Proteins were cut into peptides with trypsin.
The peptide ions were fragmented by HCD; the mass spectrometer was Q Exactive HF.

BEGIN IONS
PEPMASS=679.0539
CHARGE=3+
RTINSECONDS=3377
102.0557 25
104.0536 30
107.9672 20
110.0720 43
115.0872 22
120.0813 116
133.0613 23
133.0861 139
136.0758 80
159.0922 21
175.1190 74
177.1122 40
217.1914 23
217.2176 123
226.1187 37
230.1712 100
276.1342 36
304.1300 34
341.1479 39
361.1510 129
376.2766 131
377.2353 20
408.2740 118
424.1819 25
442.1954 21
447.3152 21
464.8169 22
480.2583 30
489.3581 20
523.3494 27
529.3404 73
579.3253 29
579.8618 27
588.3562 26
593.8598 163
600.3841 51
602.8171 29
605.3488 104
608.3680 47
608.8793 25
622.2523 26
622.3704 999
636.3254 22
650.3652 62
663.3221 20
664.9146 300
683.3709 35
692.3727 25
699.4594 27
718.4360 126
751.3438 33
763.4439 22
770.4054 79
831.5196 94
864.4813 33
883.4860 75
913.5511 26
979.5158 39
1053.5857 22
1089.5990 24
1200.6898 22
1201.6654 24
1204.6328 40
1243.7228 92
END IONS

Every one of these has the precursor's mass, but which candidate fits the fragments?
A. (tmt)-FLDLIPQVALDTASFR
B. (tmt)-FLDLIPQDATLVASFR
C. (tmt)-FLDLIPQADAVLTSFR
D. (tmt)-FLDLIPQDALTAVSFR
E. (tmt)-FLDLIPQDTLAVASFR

E
Matches (b and y ions) = 9 for A, 11 for B, 8 for C, 10 for D and 13 for E.

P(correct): 99%
Peak identities: y1 175.12; y4 480.26; y5 579.33; y6 650.37; y7 763.44; y8 864.48; y9 979.52; y11 1204.63; y11++ 602.82; b1 377.24; b3 605.35; b4 718.44; b5 831.52; immonium F 120.08; tag ion 230.17